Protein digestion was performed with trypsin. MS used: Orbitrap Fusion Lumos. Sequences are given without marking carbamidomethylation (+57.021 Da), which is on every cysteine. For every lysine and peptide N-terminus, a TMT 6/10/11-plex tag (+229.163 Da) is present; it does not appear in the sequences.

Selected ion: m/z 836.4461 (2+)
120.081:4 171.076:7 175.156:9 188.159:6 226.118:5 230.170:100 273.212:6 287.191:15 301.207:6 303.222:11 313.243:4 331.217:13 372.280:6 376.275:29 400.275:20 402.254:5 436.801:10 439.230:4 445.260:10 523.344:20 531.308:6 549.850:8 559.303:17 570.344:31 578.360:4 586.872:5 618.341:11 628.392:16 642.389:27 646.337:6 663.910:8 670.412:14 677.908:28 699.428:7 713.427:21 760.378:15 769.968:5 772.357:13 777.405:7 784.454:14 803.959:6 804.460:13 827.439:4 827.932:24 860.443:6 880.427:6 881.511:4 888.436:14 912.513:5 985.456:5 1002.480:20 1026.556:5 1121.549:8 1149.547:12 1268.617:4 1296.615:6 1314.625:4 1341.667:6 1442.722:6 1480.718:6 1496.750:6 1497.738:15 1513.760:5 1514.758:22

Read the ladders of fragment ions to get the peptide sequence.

Precursor: m/z 836.4461; charge: 2+; neutral mass: 1670.878 Da.

y ladder from the C-terminus, baseline water + proton = 19.018:
y1 376.275: +357.257 = K(+229.16)
y2 523.344: +147.069 = F
y3 670.412: +147.068 = F
y4 784.454: +114.042 = N
y5 912.513: +128.059 = Q
y6 1026.556: +114.043 = N
y ion 1341.667: +315.111 = a gap that may be E + W (this step gives no order)
What remains between the final y ion and the whole peptide (MH+)? 330.22 = T with the terminal +229.16

The b-ion series, read from the N-terminus, with a start of 1.007 (one proton):
b1 331.217: +330.210 = T with the terminal +229.16
b2 445.260: +114.043 = N
b3 559.303: +114.043 = N
b4 646.337: +87.034 = S
b5 760.378: +114.041 = N
b6 888.436: +128.058 = Q
b7 1002.480: +114.044 = N
b8 1149.547: +147.067 = F
b9 1296.615: +147.068 = F
How far from the last b ion to MH+ minus water? 357.26 = K(+229.16)

The matched sequence, TNNSNQNFFK, has a theoretical mass of 1670.878 Da.

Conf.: almost certain
Identified fragments:
intact tag 230.17
y1 376.28
parent-NH3++ 827.93
y2 523.34
b7 1002.48
b3 559.30
b5 760.38
y4 784.45
b6 888.44
y3 670.41
b1 331.22
b8 1149.55
a4 618.34
a1 303.22
b2 445.26
a8 1121.55
b4 646.34
a6 860.44
b9 1296.62
y9 1341.67
a3 531.31
b7-NH3 985.46
y5 912.51
y6 1026.56
parent-H2O++ 827.44
a9 1268.62
imm. F 120.08